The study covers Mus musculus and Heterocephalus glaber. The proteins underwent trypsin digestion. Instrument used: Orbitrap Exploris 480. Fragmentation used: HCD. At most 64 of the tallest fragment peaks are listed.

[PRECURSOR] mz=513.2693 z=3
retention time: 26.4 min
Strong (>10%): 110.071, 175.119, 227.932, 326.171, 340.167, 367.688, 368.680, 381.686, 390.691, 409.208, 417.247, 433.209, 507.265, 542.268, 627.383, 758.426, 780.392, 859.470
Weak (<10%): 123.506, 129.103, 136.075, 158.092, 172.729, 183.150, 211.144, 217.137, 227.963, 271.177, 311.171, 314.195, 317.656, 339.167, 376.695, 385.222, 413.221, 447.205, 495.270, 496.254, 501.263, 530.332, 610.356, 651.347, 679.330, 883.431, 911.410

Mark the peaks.
175.119 y1 +R | 417.247 y3 +LE | 530.332 y4 +I | 627.383 y5 +P | 314.195 y5^2+ | 758.426 y6 +M | 859.470 y7 +T | 413.221 b3 +RQQ | 542.268 b4 +E | 679.330 b5 +H | 340.167 b5^2+ | 390.691 b6^2+ +T | 911.410 b7 +M | 158.092 y1-NH3 | 610.356 y5-NH3 | 381.686 b6-H2O^2+ | 447.205 b7-H2O^2+ | 507.265 precursor-H2O^3+ | 183.150 int PI-CO | 211.144 int PI | 110.071 imm(H)

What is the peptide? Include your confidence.
RQQEHTMPILER, firm

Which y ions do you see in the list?
y1, y3, y4, y5, y6 and y7.

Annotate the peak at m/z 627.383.
It is y5 at m/z 627.383: the last 5 residues (PILER), charge 1+.

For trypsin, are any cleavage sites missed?
Yes, 1: after R1.